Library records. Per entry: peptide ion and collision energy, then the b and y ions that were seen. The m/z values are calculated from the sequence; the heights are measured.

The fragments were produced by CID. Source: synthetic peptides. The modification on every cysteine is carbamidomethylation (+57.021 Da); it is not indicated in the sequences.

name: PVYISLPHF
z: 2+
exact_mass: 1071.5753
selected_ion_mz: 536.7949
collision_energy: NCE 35
moz: [166.0863,197.1284,303.1452,360.1918,400.1979,438.7343,454.2554,473.2758,513.2820,560.3079,600.3140,673.3920,713.3981,770.4447,876.4614,907.5036,975.5298]
I: [0.01,0.20,0.05,0.23,0.21,0.02,0.27,0.13,0.09,0.06,0.38,0.03,0.28,0.03,1.00,0.02,0.05]
label: ["y1","b2","y2","b3","y3","y7++","b8++","b4","y4","b5","y5","b6","y6","b7","y7","b8","y8"]

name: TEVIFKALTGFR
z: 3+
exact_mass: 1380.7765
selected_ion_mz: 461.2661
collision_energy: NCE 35
moz: [231.0975,240.6319,330.1660,332.6925,359.7103,379.2088,395.2289,396.7400,443.2500,451.7709,470.2742,480.2565,502.2948,526.8162,576.3504,590.3184,593.3406,640.8717,664.3777,789.4505]
I: [0.27,0.01,0.09,0.01,0.02,0.05,0.01,0.03,0.15,0.07,0.08,0.11,0.01,0.51,1.00,0.03,0.02,0.05,0.05,0.02]
label: ["b2","y4++","b3","y6++","b6++","y3","b7++","y7++","b4","b8++","y8++","y4","b9++","y9++","y10++","b5","y5","y11++","y6","b7"]

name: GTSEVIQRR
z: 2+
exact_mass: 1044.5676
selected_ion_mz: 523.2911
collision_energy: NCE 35
moz: [159.0764,175.1190,286.6850,331.2201,336.2192,375.1510,400.7405,436.2352,444.2565,459.2786,474.2195,494.7803,572.3627,587.3035,671.4311,715.3621,871.4632]
I: [0.03,0.38,0.05,0.06,1.00,0.11,0.12,0.03,0.30,0.12,0.16,0.08,0.14,0.05,0.05,0.02,0.59]
label: ["b2","y1","y4++","y2","y5++","b4","y6++","b8++","y7++","y3","b5","y8++","y4","b6","y5","b7","b8"]

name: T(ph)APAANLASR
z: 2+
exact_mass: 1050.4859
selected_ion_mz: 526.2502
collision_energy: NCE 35
moz: [175.1190,253.0584,262.1510,333.1881,350.1112,351.6983,400.2247,421.1483,435.7432,446.2722,492.1854,560.3151,606.2283,631.3522,702.3893,719.3124,790.3495,799.4421,870.4792,877.3815]
I: [0.05,0.07,0.11,0.04,0.01,0.02,1.00,0.03,0.03,0.07,0.10,0.09,0.03,0.04,0.08,0.01,0.03,0.32,0.01,0.02]
label: ["y1","b2","y2","y3","b3","y7++","y8++","b4","y9++","y4","b5","y5","b6","y6","y7","b7","b8","y8","y9","b9"]

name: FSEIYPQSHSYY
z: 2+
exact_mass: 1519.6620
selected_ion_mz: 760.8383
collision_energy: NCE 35
moz: [235.1077,345.1445,364.1503,432.1765,441.1931,477.2344,522.7247,569.2354,579.2667,588.7697,640.2977,643.7880,656.2675,670.3013,687.3041,737.3505,784.3260,865.4091,881.3788,1044.4421,1089.5000,1157.5262,1176.5320,1286.5688,1339.5953]
I: [0.02,0.02,0.11,0.02,0.02,0.15,0.02,0.03,0.04,0.04,0.20,0.03,0.27,0.17,0.01,0.01,0.01,0.03,1.00,0.52,0.02,0.09,0.04,0.03,0.04]
label: ["b2","y2","b3","y3","y7++","b4","y8++","y4","y9++","b10++","b5","y10++","y5","b11++","y11++","b6","y6","b7","y7","y8","b9","y9","b10","y10","b11"]

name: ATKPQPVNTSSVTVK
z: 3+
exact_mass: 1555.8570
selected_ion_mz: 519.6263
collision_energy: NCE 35
moz: [173.0921,246.1812,301.1870,310.6843,312.1792,361.2082,361.7134,418.2296,446.2973,469.2587,512.7747,526.2984,533.3293,580.3195,605.8250,620.3614,623.3511,628.8459,656.3488,692.8934,705.8830,721.4091,722.4196,743.4172,835.4520,836.4625]
I: [0.05,0.01,0.05,0.02,0.19,0.02,1.00,0.20,0.02,0.10,0.05,0.16,0.09,0.05,0.01,0.26,0.03,0.23,0.02,0.27,0.02,0.20,0.22,0.02,0.98,0.37]
label: ["b2","y2","b3","y6++","b6++","y7++","b7++","y8++","y4","b9++","b10++","b5","y5","y11++","b12++","y6","b6","y12++","b13++","y13++","b14++","y7","b7","y14++","y8","b8"]

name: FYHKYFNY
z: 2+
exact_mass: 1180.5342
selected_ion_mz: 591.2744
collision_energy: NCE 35
moz: [182.0812,296.1241,311.1390,436.2085,443.1925,443.7159,448.1979,500.7374,517.7402,576.2929,606.2559,734.3508,739.3562,871.4097,886.4246,1000.4676,1034.4730]
I: [0.02,0.06,0.09,1.00,0.03,0.03,0.19,0.17,0.24,0.07,0.02,0.27,0.07,0.49,0.14,0.04,0.02]
label: ["y1","y2","b2","y6++","y3","b6++","b3","b7++","y7++","b4","y4","y5","b5","y6","b6","b7","y7"]

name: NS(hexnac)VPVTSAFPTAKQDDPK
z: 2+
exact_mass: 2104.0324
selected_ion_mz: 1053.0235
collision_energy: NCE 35
moz: [359.1925,405.1616,602.2780,703.3515,730.3730,801.4101,816.4174,850.9464,873.9308,888.4309,931.4443,996.0020,999.5106,1146.5790,1217.6161,1304.6481,1405.6958,1601.8170,1700.8854,1746.8545,1861.8815]
I: [0.02,0.01,0.02,0.11,0.05,0.89,0.02,0.08,0.04,0.04,0.04,0.08,0.34,0.18,0.04,0.11,0.09,0.16,0.02,0.06,1.00]
label: ["y3","b2","y5","y13++","y6","y7","b14++","y16++","b15++","b7","b16++","y17++","y9","y10","y11","y12","y13","y15","y16","b15","b16"]

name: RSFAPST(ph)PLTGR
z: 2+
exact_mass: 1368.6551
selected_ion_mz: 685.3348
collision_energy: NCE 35
moz: [232.1404,244.1404,333.1881,391.2088,462.2459,543.3250,559.2987,569.7682,646.3307,811.3710,827.3447,908.4237,979.4608,1037.4816,1126.5293,1195.5507]
I: [0.02,0.01,0.04,0.02,0.10,1.00,0.02,0.01,0.14,0.02,0.02,0.06,0.01,0.02,0.02,0.01]
label: ["y2","b2","y3","b3","b4","y5","b5","b10++","b6","y7","b7","y8","y9","b9","y10","b11"]

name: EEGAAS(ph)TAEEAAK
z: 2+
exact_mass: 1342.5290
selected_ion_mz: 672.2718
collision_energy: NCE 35
moz: [218.1499,259.0925,289.1870,309.6583,316.1139,360.1821,387.1510,418.2296,443.6813,458.1881,479.1999,514.7184,543.2292,547.2722,607.7505,618.3093,625.1865,719.3570,797.2713,886.3553,926.3139,957.3925,1028.4296,1055.3564,1085.4510,1126.3936,1197.4307,1214.4937]
I: [0.14,0.10,0.36,0.02,0.03,0.04,0.08,0.46,0.03,0.10,0.03,0.12,0.47,0.35,0.42,0.65,0.04,0.30,0.03,1.00,0.07,0.75,0.08,0.08,0.37,0.01,0.07,0.02]
label: ["y2","b2","y3","y6++","b3","y7++","b4","y4","y8++","b5","y9++","y10++","y11++","y5","y12++","y6","b6","y7","b8","y8","b9","y9","y10","b10","y11","b11","b12","y12"]